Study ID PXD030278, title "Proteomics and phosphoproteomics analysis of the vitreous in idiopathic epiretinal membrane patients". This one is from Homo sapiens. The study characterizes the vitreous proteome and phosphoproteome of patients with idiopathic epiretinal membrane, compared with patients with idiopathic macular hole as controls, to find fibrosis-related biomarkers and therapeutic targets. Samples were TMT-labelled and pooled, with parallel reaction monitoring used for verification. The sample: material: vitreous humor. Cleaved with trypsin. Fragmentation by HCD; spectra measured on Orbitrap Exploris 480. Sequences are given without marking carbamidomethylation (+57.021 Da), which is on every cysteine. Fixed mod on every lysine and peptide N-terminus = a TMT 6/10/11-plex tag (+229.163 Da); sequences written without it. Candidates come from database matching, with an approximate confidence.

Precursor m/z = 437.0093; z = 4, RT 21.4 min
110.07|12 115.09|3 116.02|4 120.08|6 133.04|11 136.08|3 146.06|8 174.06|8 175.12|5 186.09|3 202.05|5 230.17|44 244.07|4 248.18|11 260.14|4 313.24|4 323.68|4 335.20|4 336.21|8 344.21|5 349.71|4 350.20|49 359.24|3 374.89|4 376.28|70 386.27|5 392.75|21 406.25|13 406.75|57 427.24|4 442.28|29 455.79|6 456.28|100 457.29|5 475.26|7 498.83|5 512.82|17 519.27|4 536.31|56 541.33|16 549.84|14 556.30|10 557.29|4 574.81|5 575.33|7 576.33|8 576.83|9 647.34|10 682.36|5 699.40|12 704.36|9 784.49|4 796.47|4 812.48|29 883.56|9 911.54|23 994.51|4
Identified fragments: 376.28 is y1 | 536.31 is y2 | 386.27 is b1 | 699.40 is b4 | 350.20 is b4 2+ | 812.48 is b5 | 406.75 is b5 2+ | 911.54 is b6 | 456.28 is b6 2+ | 512.82 is b7 2+ | 541.33 is b8 2+ | 359.24 is y1-NH3 | 519.27 is y2-NH3 | 260.14 is y2-NH3 2+ | 647.34 is y3-NH3 | 704.36 is y4-NH3 | 682.36 is b4-NH3 | 784.49 is a5 | 186.09 is internal GQ | 133.04 is imm C(cam) | 230.17 is intact tag
Matches:
1) RPSEIVIGQCK (prob. 0.99)
Modifications: only the fixed ones
Molecular formula: C70[13C]8H135N19[15N]2O21S
Error: +0.6 ppm
Intensity explained: 67%
Bond coverage: 8 of 10
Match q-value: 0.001
Protein match: Histidine-rich glycoprotein (HRG, P04196)
Residues: 96-106
Precursor neutral mass: 1744.008 Da